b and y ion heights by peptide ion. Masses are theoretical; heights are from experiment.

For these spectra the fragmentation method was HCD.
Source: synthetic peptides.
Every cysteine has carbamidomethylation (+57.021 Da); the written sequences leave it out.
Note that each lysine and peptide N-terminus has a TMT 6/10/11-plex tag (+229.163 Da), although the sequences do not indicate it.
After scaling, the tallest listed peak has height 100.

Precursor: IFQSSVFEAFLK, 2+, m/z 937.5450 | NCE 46
343.254 100 b1
376.276 51 y1
489.360 24 y2
490.323 41 b2
618.381 34 b3
636.428 11 y3
705.413 22 b4
707.465 9 y4
792.445 27 b5
836.508 3 y5
891.514 11 b6
983.576 3 y6
1038.582 5 b7
1167.625 3 b8
1238.662 2 b9

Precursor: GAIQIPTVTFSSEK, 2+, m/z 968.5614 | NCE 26
287.192 3 b1
358.229 13 b2
376.276 19 y1
471.313 23 b3
505.318 4 y2
592.350 6 y3
599.371 54 b4
612.837 2 y9++
669.379 1 y10++
679.382 8 y4
712.456 100 b5
809.508 1 b6
826.451 6 y5
910.556 4 b7
927.498 17 y6
1009.624 9 b8
1026.567 3 y7
1110.672 3 b9
1127.615 3 y8
1224.667 87 y9
1257.740 2 b10
1337.751 11 y10
1344.772 1 b11
1465.810 10 y11
1560.847 5 b13
1578.894 4 y12

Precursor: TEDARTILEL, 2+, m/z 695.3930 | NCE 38
132.102 5 y1
261.145 6 y2
331.218 12 b1
374.229 3 y3
401.716 17 b5++
452.240 12 b6++
460.260 12 b2
508.782 12 b7++
565.324 19 b8++
575.287 100 b3
629.846 44 b9++
646.325 7 b4
744.461 2 y6
815.499 82 y7
930.525 6 y8
1016.557 1 b7
1059.568 5 y9

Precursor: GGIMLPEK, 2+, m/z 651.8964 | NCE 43
287.192 8 b1
344.213 34 b2
376.276 42 y1
457.297 64 b3
505.318 6 y2
588.338 100 b4
602.371 92 y3
701.422 47 b5
715.455 18 y4
846.496 9 y5
927.517 6 b7
1016.601 2 y7

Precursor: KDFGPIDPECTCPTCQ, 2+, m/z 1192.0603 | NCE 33
147.076 5 y1
307.107 28 y2
408.155 7 y3
505.208 61 y4
587.428 13 b1
665.238 17 y5
702.455 25 b2
729.406 6 b9++
766.286 3 y6
809.421 6 b10++
849.523 8 b3
859.945 6 b11++
906.545 13 b4
939.960 15 b12++
1039.010 5 b14++
1116.682 12 b6
1119.026 4 b15++
1152.412 17 y9
1231.709 100 b7
1457.804 4 b9

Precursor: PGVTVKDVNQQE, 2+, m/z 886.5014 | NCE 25
276.119 6 y2
384.244 4 b2
404.178 6 y3
483.313 26 b3
518.221 7 y4
520.847 14 b6++
578.361 87 b7++
584.361 9 b4
617.289 11 y5
627.895 19 b8++
683.429 14 b5
684.916 18 b9++
732.316 4 y6
748.945 49 b10++
812.975 100 b11++
1040.687 4 b6
1089.574 9 y7
1155.714 7 b7
1254.782 5 b8
1289.690 9 y9

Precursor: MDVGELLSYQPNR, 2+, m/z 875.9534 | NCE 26
175.119 24 y1
361.211 32 b1
386.215 16 y3
476.238 100 b2
514.273 12 y4
575.306 26 b3
677.337 10 y5
761.370 32 b5
764.369 17 y6
874.454 25 b6
987.538 31 b7
990.537 22 y8
1176.601 50 y10
1275.669 57 y11
1365.692 35 b10
1390.696 20 y12
1576.788 9 b12

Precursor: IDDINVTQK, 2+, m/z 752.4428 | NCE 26
343.254 27 b1
376.276 32 y1
458.281 44 b2
504.334 18 y2
573.308 100 b3
605.382 34 y3
686.392 16 b4
704.450 11 y4
800.435 24 b5
818.493 27 y5
899.504 25 b6
931.577 68 y6
1000.551 15 b7
1046.604 41 y7
1128.610 12 b8
1161.631 36 y8

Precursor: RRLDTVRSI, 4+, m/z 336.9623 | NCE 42
132.102 9 y1
181.462 22 b2+++
193.639 8 b1++
219.134 6 y2
257.499 100 b4+++
271.690 12 b2++
291.182 5 b5+++
324.205 1 b6+++
328.232 11 b3++
375.235 39 y3
376.238 8 b7+++
385.745 29 b4++
386.271 7 b1
405.249 3 b8+++
436.269 4 b5++
474.303 11 y4
485.803 5 b6++
575.351 10 y5
690.378 3 y6

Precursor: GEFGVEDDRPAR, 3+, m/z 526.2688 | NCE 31
175.119 7 y1
250.159 36 y4++
307.672 100 y5++
343.209 10 y3
365.186 13 y6++
416.234 7 b2
429.707 1 y7++
499.310 2 y4
507.752 2 y9++
563.303 4 b3
581.286 7 y10++
614.337 2 y5
617.799 7 b9++
620.324 22 b4
701.844 11 b11++
719.393 11 b5
848.435 6 b6
858.406 1 y7
963.462 37 b7
1078.489 9 b8